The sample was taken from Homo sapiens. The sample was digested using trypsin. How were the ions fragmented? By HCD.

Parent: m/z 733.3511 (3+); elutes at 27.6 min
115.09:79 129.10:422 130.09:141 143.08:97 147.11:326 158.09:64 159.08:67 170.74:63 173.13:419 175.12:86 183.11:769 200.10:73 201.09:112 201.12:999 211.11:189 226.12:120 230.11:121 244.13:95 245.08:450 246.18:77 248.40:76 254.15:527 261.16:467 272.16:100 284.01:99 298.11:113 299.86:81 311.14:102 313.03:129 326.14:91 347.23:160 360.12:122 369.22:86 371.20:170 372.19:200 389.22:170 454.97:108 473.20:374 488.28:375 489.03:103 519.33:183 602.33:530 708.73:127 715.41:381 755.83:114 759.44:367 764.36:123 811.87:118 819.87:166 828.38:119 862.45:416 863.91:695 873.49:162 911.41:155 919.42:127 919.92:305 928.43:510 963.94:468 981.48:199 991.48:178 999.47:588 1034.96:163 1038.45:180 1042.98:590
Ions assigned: 147.11 y1; 246.18 y2; 347.23 y3; 759.44 y8; 873.49 y9; 764.36 y14 2+; 828.38 y15 2+; 863.91 y16 2+; 928.43 y17 2+; 963.94 y18 2+; 999.47 y19 2+; 1042.98 y20 2+; 201.12 b2; 272.16 b3; 129.10 y1-H2O; 130.09 y1-NH3; 819.87 y15-NH3 2+; 919.42 y17-H2O 2+; 919.92 y17-NH3 2+; 183.11 b2-H2O; 254.15 b3-H2O; 173.13 a2; 115.09 internal AA-CO; 143.08 internal AA; 159.08 internal SA; 200.10 internal AQ; 201.09 internal AE; 230.11 internal SAA
Sequence: LSAAEAQNHC(+57.02)N(+0.98)QNGGNLATVK
Est. probability: 35%
Close rivals: LSAAEAQN(+0.98)HC(+57.02)NQNGGNLATVK, 30%; LSAAEAQNHC(+57.02)NQ(+0.98)NGGNLATVK, 20%; LSAAEAQNHC(+57.02)NQN(+0.98)GGNLATVK, 10%
The site of the modification is ambiguous.
Protein match: Complement component C1q receptor (CD93, Q9NPY3)
Protein positions: 44-64
Organism: Homo sapiens
Neutral mass: 2197.031 Da